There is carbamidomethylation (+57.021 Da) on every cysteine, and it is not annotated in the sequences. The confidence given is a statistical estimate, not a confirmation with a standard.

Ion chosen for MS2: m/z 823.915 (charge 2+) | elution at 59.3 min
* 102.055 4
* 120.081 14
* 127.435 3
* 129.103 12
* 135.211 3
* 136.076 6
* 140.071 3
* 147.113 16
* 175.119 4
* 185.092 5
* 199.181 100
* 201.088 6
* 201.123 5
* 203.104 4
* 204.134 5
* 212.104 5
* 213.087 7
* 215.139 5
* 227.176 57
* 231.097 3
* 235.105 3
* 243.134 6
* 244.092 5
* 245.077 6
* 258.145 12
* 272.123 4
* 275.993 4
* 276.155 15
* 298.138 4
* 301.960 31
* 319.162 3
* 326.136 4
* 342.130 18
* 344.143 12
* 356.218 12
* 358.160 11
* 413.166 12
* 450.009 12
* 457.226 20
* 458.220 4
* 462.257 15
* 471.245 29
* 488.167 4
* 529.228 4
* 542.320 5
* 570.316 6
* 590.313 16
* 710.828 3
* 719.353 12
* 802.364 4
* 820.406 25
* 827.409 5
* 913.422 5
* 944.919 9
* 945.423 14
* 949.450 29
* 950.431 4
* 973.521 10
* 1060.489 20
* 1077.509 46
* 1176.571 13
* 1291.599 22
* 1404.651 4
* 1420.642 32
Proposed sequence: LIEDVQETEQSVEK 90%
PTMs: none
Calculated mass: 1645.8047 Da
Bond coverage: 11 of 13
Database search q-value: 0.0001
Residues whose order the peaks leave open: S11-V12
Ion assignments:
102.055,immonium E
129.103,y1-H2O
147.113,y1
199.181,a2
203.104,internal ET-CO
213.087,internal ET-H2O
215.139,internal IE-CO
227.176,b2
231.097,internal ET
243.134,internal IE
245.077,internal ED
258.145,y2-H2O
276.155,y2
326.136,internal EDV-H2O
344.143,internal EDV
356.218,b3
358.160,internal IED
457.226,internal IEDV
462.257,y4
471.245,b4
542.320,a5
570.316,b5
590.313,y5
710.828,y12++
719.353,y6
820.406,y7
827.409,b7
949.450,y8
1060.489,y9-NH3
1077.509,y9
1176.571,y10
1291.599,y11
1420.642,y12

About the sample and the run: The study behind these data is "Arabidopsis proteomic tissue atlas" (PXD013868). Species of origin: Arabidopsis thaliana. Sample conditions: strain: Columbia-0; genotype: wild type. Proteins were proteolysed with trypsin. Spectra from Q Exactive HF, fragmentation method HCD.